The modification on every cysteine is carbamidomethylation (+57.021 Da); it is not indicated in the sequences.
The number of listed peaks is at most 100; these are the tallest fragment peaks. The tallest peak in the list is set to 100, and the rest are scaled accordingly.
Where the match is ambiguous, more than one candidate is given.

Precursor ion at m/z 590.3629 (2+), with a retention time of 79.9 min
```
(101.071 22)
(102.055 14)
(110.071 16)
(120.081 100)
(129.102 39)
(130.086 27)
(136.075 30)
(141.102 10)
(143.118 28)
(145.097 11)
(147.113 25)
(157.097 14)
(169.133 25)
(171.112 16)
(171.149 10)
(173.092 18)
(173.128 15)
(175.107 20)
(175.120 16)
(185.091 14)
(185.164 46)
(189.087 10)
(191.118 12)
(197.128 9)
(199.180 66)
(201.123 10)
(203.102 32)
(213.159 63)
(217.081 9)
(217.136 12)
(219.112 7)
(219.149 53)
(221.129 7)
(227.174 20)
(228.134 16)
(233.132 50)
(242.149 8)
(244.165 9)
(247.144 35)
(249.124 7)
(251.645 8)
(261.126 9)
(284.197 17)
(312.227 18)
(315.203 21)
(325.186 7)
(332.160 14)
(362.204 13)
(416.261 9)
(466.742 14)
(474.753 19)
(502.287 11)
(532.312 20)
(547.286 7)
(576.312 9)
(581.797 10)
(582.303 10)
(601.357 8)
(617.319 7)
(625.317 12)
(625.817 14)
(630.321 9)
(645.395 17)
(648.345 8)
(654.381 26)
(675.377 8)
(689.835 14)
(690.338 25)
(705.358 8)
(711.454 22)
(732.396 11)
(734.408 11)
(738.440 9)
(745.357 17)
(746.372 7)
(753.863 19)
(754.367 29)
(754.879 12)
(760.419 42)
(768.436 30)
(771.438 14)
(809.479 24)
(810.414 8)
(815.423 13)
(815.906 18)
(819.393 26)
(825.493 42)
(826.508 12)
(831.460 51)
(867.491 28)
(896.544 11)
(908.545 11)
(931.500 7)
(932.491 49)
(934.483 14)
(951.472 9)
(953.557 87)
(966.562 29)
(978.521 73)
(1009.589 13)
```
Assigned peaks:
| m/z | ion |
|---|---|
| 175.120 | y1 +R |
| 416.261 | y4 +AVA |
| 711.454 | y7 +PVV |
| 825.493 | y9 +GG |
| 896.544 | y10 +A |
| 953.557 | y11 +G |
| 227.174 | b2 +LL |
| 284.197 | b3 +G |
| 199.180 | a2 |
Candidate: LLGAGGPVVAVAR - good, 90%
Chemical formula: C53H94N16O14
Calculated mass: 1178.7135 Da
Intensity explained: 14%
Bonds covered: 6 of 12
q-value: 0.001
Neutral mass: 1178.711 Da
Order taken from the database: P7-V9, A10-A12
Probably co-isolated: TTFADLGLSQK/2 at m/z 590.81, with y1 147.113, b2 203.102, y3 362.204, y5 532.312, y6 645.395, y7 760.419, y8 831.460, y9 978.521

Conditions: The sample was digested using trypsin. The peptide ions were fragmented by HCD; the mass spectrometer was Orbitrap Exploris 480.